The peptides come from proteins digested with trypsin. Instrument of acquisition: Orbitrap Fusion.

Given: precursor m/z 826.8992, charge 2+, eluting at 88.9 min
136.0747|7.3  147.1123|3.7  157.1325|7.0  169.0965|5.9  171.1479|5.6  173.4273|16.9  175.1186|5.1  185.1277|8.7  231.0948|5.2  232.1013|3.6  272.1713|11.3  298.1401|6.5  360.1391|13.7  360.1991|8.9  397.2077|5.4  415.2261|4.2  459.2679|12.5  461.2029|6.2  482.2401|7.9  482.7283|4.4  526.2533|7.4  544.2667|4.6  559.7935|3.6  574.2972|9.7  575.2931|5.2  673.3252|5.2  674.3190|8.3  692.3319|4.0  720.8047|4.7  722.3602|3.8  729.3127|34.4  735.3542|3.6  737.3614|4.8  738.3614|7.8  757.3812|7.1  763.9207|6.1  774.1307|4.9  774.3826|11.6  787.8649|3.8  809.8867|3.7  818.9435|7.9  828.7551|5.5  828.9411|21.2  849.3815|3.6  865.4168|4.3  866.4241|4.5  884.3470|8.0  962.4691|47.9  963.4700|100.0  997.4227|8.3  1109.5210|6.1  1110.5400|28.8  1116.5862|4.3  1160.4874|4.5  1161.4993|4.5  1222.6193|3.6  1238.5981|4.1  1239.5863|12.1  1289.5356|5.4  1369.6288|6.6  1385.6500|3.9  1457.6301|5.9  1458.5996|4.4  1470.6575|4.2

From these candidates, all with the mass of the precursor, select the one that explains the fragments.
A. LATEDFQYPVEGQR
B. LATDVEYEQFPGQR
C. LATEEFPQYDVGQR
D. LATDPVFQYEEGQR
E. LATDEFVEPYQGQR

The peptide is LATEEFPQYDVGQR (C). Count of matched b and y ions: 5 for A, 3 for B, 12 for C, 3 for D and 3 for E.

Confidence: 99%
Peak identities: 175.1186 y1 +R | 360.1991 y3 +GQ | 459.2679 y4 +V | 574.2972 y5 +D | 737.3614 y6 +Y | 865.4168 y7 +Q | 962.4691 y8 +P | 1109.5210 y9 +F | 1238.5981 y10 +E | 185.1277 b2 +LA | 415.2261 b4 +TE | 544.2667 b5 +E | 397.2077 b4-H2O | 526.2533 b5-H2O | 673.3252 b6-H2O | 157.1325 a2 | 360.1391 int(TEE) | 136.0747 imm. Y | 866.4241 y7 iso1